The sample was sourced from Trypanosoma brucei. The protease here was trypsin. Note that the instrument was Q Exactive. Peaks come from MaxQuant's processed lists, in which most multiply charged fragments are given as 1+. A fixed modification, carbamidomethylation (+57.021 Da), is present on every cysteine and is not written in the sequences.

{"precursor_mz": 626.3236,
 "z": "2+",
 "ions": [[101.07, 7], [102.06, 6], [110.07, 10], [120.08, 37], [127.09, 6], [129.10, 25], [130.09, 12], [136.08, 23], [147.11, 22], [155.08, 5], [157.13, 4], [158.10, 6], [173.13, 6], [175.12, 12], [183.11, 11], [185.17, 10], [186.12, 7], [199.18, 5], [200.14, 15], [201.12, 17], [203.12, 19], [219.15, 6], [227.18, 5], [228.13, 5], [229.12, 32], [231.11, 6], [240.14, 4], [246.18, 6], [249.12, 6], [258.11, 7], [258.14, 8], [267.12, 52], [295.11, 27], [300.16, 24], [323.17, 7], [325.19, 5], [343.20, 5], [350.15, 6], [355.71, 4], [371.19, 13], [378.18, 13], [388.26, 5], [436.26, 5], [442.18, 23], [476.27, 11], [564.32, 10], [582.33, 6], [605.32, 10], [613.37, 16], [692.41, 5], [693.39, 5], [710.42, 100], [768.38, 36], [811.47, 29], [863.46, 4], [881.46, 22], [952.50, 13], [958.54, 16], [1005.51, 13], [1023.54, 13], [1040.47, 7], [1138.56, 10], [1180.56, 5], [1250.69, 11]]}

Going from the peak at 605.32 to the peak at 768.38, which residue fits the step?
Between the peaks lies a gap of 163.06, matching tyrosine (Y), for which the residue mass is 163.06.

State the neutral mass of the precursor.
Evaluating 2 × (m/z − 1.00728) gives 1250.633 Da.

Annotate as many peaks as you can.
  147.11 y1
  476.27 y4
  605.32 y5
  768.38 y6
  881.46 y7
  952.50 y8
  1023.54 y9
  1138.56 y10
  229.12 b2
  300.16 b3
  371.19 b4
  129.10 y1-H2O
  130.09 y1-NH3
  258.14 y2-H2O
  863.46 y7-H2O
  201.12 a2
  343.20 a4
  258.11 DAA internal
  102.06 imm. E
  136.08 imm. Y

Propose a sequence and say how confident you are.
LDAAIYESLEK
Posterior probability: 0.90

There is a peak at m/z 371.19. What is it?
Assignment for m/z 371.19: b4, i.e. the first 4 residues (LDAA), charge 1+.

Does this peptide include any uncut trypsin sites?
None present.

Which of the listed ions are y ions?
y1, y4, y5, y6, y7, y8, y9 and y10.

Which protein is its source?
RuvB-like helicase (Tb04.2L9.390, Q581V4), residues 175 to 185.